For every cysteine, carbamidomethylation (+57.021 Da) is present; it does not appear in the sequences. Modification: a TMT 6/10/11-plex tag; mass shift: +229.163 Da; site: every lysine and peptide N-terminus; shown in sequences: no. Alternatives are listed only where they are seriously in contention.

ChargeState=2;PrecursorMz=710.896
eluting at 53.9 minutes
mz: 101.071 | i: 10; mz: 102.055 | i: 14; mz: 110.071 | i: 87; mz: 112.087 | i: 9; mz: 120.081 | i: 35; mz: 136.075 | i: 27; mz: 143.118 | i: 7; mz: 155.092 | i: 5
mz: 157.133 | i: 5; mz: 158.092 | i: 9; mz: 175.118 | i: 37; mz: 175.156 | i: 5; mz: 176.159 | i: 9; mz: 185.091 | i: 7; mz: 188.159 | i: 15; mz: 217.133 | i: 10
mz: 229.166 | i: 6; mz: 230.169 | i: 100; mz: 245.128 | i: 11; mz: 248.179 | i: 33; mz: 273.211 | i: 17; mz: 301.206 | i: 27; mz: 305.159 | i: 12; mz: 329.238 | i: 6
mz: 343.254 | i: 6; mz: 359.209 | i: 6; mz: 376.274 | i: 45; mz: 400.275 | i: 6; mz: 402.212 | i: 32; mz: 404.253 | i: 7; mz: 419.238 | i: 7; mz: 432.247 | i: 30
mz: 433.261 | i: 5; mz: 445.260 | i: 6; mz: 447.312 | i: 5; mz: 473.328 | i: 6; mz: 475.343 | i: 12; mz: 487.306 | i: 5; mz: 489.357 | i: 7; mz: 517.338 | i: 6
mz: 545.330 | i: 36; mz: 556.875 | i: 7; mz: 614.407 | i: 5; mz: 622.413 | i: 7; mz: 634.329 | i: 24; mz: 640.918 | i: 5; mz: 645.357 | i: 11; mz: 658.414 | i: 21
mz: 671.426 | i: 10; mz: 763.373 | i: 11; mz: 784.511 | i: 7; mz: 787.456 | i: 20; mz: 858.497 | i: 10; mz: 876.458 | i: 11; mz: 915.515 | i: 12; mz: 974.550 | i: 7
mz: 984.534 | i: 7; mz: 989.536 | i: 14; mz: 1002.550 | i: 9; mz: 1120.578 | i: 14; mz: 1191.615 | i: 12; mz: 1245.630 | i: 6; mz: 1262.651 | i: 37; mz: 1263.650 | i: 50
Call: AMLIEAGSPFR
Chance of being right: 0.99
Modifications: only the fixed ones
Monoisotopic mass: 1419.7747 Da
Explained intensity: 51%
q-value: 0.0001
Protein: Transformation/transcription domain-associated protein (TRRAP, Q9Y4A5)
Residues: 1545-1555
Taxon: Homo sapiens
Order not fixed by the main ion series: P9-F10
Interpreted peaks:
  102.055 imm E
  112.087 imm R-NH3
  120.081 imm F
  158.092 y1-NH3+
  175.118 y1+
  230.169 intact tag
  273.211 a1+
  301.206 b1+
  305.159 y2-NH3+
  402.212 y3-NH3+
  404.253 a2+
  419.238 y3+
  432.247 b2+
  517.338 a3+
  545.330 b3+
  634.329 y6+
  658.414 b4+
  763.373 y7+
  787.456 b5+
  858.497 b6+
  876.458 y8+
  915.515 b7+
  974.550 a8+
  984.534 b8-H2O+
  989.536 y9+
  1002.550 b8+
  1120.578 y10+

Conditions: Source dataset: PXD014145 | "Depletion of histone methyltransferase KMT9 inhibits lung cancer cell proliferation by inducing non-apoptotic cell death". Organism: Homo sapiens. enzyme=trypsin. Peptides were fragmented with HCD and the spectra were recorded on Q Exactive.